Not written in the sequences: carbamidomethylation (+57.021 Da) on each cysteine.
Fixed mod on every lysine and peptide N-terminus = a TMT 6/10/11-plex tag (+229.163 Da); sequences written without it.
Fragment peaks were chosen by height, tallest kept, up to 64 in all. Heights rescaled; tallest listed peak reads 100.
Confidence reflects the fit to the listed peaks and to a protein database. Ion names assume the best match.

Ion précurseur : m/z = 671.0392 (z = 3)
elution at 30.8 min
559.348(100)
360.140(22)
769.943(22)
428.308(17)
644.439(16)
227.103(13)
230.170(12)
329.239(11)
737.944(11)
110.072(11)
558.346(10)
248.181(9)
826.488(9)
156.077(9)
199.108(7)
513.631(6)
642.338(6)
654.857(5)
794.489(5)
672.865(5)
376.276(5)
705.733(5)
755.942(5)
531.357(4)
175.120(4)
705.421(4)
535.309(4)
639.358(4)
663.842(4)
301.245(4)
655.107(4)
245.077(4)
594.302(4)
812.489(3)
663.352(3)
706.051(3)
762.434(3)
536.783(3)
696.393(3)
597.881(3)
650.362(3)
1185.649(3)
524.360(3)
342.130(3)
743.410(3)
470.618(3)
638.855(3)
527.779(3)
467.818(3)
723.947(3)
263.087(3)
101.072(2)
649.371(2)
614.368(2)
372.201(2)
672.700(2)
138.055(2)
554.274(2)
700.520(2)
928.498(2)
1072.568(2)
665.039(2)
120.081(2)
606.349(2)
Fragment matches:
* 101.072 = Imm-Q
* 110.072 = Imm-H
* 230.170 = intact tag
* 245.077 = y2-H2O
* 263.087 = y2
* 342.130 = y3-H2O
* 360.140 = y3
* 467.818 = b4++
* 524.360 = b5++
* 597.881 = b6++
* 665.039 = precursor-H2O+++
* 700.520 = b2
* 705.421 = b8++
* 769.943 = b9++
* 826.488 = b10++
Proposed peptides:
1. IKPHLM[Oxidation]SQELPED: 0.99
Modifications: oxidation on M6; Monoisotopic mass: 2010.0862 Da; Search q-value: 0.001; Protein match: Protein disulfide-isomerase (P4hb, P04785); Observed mass: 2010.096 Da; Termini: one end was not made by the enzyme

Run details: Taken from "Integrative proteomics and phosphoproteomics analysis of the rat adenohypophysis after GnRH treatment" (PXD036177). Source species: Rattus norvegicus. Experimental condition: material: adenohypophysis; multiplexed conditions: negative control and GnRH (gonadorelin) treated. The protease used was trypsin. These are HCD spectra acquired on Q Exactive HF.